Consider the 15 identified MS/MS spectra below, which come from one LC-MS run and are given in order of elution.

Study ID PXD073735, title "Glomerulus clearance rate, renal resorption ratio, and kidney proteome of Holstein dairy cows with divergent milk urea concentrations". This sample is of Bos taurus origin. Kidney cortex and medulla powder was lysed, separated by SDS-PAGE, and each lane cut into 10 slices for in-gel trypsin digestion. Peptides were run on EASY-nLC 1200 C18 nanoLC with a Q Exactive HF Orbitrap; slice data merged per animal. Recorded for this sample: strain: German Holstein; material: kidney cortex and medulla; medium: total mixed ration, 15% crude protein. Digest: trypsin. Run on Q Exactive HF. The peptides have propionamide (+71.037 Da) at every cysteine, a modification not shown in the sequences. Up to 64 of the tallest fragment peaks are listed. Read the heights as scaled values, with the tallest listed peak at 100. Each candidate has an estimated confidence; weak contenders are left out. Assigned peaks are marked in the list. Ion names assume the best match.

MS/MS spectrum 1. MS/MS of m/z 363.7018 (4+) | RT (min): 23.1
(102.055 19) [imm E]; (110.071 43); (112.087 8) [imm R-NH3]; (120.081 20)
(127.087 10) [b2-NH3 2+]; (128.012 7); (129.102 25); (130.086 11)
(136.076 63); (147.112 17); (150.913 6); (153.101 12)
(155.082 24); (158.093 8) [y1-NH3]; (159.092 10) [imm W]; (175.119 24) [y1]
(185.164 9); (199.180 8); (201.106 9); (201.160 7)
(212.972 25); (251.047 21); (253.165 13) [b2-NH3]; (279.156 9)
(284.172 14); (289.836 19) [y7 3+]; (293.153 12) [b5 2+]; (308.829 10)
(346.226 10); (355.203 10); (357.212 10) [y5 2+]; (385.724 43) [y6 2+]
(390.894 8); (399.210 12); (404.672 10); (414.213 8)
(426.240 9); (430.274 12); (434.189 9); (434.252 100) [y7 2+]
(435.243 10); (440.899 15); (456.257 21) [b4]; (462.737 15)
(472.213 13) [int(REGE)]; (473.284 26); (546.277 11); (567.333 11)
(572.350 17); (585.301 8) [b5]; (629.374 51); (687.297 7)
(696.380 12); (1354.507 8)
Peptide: LREGEPGWVRPR
Confidence in the match: 0.90
Formula: C64H102N22O17
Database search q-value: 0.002
Order not shown by the fragments: L1-G4, W8-P11

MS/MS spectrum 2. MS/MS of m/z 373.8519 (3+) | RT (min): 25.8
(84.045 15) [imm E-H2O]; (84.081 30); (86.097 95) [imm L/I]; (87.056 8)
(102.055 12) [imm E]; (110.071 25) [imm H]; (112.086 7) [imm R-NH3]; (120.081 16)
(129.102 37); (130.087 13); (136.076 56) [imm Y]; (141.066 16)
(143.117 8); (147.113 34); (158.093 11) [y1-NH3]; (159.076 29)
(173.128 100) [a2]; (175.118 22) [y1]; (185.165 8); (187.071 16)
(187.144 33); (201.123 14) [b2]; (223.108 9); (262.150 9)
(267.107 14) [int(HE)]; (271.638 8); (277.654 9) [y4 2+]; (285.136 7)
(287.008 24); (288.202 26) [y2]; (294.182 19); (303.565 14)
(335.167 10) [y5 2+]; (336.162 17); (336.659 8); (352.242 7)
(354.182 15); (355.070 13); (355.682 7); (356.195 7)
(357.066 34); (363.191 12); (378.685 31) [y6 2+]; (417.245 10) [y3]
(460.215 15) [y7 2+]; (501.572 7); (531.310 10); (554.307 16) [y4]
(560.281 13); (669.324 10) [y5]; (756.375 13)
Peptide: SLYSDHELR
Confidence in the match: 0.99
Formula: C48H74N14O17
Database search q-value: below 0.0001
Order not shown by the fragments: S1-L2

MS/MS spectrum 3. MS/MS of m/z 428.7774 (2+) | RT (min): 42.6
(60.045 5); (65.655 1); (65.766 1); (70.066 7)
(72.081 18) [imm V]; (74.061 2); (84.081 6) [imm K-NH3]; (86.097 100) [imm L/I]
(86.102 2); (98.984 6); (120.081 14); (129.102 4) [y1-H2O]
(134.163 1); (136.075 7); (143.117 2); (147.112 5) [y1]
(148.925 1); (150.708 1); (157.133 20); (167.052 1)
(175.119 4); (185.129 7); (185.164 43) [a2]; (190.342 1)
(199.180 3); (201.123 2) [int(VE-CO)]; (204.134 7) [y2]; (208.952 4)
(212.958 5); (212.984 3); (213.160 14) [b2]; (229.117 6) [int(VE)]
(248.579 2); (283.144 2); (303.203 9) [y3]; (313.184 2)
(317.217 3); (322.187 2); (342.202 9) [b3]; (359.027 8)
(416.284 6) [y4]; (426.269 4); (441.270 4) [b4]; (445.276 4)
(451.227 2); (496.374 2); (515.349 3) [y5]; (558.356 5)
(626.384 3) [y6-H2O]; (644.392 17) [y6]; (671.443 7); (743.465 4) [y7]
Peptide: IVEVLVGK
Confidence in the match: 0.99
Formula: C40H73N9O11
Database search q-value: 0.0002
Order not shown by the fragments: none

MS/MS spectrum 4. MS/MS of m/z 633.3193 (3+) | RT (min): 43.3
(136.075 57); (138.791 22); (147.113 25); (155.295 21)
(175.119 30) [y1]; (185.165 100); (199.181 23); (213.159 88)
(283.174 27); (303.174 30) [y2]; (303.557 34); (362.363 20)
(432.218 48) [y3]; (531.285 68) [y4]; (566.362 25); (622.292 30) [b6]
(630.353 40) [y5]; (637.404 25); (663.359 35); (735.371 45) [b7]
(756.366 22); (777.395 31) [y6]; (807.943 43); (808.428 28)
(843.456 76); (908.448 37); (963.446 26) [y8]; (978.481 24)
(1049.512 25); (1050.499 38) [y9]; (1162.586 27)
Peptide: EGHQVALLSGEM(ox)VVEQR
Confidence in the match: 0.99
Formula: C79H132N24O28S
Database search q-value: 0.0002
Order not shown by the fragments: E1-A6, G10-E11

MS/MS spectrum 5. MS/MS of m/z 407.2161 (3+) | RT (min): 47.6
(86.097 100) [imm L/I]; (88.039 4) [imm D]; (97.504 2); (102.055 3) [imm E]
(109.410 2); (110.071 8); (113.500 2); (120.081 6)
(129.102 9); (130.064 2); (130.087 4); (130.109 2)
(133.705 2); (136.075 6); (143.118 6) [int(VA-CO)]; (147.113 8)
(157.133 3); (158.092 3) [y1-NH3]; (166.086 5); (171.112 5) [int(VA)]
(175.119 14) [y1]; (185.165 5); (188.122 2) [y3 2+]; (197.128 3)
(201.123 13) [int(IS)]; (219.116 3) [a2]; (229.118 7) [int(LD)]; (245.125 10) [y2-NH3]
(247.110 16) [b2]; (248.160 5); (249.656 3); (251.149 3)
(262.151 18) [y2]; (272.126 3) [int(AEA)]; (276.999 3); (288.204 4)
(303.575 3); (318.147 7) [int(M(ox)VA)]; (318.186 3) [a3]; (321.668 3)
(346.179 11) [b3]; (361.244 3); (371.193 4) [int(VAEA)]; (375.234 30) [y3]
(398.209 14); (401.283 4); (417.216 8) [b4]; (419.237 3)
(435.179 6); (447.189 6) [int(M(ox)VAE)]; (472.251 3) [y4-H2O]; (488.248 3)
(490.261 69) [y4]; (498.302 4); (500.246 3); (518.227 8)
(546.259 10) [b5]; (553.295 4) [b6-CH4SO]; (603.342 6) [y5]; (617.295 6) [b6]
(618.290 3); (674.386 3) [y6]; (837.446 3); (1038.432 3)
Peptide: VM(ox)VAEALDISR
Confidence in the match: 0.99
Formula: C51H90N14O18S
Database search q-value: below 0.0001
Order not shown by the fragments: V1-M2

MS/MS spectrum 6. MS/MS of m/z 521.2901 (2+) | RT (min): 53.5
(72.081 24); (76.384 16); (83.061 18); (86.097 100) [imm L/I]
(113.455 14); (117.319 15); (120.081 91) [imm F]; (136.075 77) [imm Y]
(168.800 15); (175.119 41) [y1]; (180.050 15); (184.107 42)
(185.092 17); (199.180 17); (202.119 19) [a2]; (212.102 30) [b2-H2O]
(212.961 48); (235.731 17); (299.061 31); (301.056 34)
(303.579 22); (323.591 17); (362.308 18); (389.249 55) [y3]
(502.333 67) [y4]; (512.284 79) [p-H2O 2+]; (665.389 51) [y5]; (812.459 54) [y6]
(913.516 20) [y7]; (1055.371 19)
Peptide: QTFYLTLR
Confidence in the match: 0.99
Formula: C49H76N12O13
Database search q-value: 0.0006
Order not shown by the fragments: T6-L7

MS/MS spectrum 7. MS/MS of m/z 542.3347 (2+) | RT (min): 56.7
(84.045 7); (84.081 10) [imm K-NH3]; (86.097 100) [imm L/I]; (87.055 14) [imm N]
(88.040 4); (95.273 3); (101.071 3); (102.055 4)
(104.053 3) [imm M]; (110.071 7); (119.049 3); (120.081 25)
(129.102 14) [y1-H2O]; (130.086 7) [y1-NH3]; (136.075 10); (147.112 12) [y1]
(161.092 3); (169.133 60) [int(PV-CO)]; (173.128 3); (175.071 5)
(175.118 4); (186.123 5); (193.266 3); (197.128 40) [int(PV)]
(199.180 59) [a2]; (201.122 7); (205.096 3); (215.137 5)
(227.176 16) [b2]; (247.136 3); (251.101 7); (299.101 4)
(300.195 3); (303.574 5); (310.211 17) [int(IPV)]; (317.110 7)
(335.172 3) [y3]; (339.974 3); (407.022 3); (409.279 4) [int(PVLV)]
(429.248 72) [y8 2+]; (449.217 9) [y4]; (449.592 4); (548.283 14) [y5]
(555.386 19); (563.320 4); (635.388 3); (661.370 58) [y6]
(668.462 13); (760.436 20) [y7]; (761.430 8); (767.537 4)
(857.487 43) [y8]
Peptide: LIPVLVNGMK
Confidence in the match: 0.99
Formula: C50H90N12O12S
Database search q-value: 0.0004
Order not shown by the fragments: G8-M9

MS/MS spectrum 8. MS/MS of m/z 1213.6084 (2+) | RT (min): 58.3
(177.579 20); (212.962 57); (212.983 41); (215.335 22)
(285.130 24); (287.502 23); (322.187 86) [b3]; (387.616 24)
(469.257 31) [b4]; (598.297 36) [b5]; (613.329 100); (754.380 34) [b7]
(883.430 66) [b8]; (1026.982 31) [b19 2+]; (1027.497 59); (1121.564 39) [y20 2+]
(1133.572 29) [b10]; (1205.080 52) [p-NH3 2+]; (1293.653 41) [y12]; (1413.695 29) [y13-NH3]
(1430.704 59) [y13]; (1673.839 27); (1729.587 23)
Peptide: ALHFEGVEIHSGFQSLNADINK
Confidence in the match: 0.90
Formula: C108H164N30O34
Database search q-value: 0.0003
Order not shown by the fragments: A1-L2, G6-V7, S11-D19, I20-K22

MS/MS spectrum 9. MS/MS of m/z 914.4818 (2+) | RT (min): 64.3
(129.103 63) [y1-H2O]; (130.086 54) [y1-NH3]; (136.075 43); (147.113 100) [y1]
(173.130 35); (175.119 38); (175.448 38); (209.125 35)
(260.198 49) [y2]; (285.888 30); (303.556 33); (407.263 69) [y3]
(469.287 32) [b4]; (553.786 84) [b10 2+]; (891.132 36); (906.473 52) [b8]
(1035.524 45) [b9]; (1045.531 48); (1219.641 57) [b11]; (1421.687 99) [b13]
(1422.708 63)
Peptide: IQARPNPEEALSDFLK
Confidence in the match: 0.99
Formula: C81H130N22O26
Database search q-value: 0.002
Order not shown by the fragments: I1-R4, P5-E8, S12-D13

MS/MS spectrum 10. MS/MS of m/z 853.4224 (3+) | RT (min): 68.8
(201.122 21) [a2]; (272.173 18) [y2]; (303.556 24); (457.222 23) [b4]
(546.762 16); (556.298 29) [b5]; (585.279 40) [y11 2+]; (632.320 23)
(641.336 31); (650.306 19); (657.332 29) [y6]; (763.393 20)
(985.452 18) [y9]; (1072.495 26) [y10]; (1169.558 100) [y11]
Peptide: LDLDVPDSGPPVLAPSNDVDAAQPR
Confidence in the match: 0.90
Formula: C110H176N30O40
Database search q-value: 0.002
Order not shown by the fragments: L1-D4, P6-A14, N17-V19, D20-Q23, P24-R25

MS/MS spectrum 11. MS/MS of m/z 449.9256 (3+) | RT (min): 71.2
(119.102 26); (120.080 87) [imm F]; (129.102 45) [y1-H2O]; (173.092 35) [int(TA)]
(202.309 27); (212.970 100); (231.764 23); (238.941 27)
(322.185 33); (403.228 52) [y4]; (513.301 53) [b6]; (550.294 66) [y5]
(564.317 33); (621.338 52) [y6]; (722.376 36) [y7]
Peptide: TGVLAAITAFAANK
Confidence in the match: 0.90
Formula: C61H102N16O18
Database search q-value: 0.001
Order not shown by the fragments: T1-A6, A11-K14

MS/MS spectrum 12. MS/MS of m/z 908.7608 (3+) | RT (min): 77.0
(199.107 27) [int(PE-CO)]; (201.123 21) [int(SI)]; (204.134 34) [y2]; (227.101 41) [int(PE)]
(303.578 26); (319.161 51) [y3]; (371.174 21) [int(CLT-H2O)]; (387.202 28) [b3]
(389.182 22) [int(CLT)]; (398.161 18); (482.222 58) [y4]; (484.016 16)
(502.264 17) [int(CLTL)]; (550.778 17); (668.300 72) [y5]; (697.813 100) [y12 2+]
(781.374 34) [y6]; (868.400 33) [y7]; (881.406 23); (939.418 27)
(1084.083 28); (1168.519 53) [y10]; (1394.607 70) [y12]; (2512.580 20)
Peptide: LVCLTLATDDVDPEGNESIWYDGK
Confidence in the match: 0.90
Formula: C119H182N28O43S
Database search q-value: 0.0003
Order not shown by the fragments: L1-C3, L4-D12, P13-E14, G15-E17, G23-K24

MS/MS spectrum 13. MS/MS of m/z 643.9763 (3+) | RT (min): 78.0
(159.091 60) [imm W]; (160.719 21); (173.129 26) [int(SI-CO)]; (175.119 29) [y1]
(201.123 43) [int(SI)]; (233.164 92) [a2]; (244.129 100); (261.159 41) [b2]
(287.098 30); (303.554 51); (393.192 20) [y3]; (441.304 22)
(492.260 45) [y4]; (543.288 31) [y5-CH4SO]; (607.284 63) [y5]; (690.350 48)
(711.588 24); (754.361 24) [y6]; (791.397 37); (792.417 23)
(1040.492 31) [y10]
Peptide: LFSIENWGGATFDVAM(ox)R
Confidence in the match: 0.90
Formula: C87H128N22O26S
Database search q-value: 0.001
Order not shown by the fragments: L1-F2, S3-W7, G8-T11, A15-M16

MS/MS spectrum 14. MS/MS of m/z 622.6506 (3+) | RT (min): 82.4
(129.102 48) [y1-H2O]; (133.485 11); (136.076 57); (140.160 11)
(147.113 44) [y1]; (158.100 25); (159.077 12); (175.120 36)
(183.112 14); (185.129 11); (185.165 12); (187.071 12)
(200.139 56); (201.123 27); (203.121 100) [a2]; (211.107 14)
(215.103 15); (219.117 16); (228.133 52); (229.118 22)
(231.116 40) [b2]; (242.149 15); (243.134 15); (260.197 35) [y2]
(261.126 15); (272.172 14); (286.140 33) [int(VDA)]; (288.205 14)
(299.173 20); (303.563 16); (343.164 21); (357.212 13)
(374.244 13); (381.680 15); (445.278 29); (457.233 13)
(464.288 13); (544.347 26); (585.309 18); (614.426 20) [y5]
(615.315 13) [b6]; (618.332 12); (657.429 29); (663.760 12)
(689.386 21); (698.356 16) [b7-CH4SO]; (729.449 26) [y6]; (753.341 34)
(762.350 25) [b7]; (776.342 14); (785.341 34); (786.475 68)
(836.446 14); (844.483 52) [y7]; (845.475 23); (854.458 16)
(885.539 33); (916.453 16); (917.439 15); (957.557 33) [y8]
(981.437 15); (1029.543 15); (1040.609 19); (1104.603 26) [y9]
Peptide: MVVDAVM(ox)M(ox)LDDLLQLK
Confidence in the match: 0.99
Formula: C80H140N18O26S3
Order not shown by the fragments: M1-V2, V3-V6, L12-Q14
Apparently also in the isolation window: NLAAAYDNFVELVANLK/3 at m/z 622.33, with b2 228.133, b3 299.173, y4 445.278, y5 544.347, y6 657.429, y7 786.475, y8 885.539

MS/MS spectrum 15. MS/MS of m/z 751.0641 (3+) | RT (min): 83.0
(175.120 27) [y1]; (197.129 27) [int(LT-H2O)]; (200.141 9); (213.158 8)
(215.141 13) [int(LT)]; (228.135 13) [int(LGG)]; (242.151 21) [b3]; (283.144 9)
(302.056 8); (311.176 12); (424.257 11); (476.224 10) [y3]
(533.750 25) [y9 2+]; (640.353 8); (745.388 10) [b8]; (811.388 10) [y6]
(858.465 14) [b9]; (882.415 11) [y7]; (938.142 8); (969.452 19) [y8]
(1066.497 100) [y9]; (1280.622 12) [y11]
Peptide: AAVFELGGILTLPSATSFWDR
Confidence in the match: 0.99
Formula: C105H159N25O30
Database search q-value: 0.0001
Order not shown by the fragments: A1-V3, F4-G8, T11-L12, T16-F18, W19-D20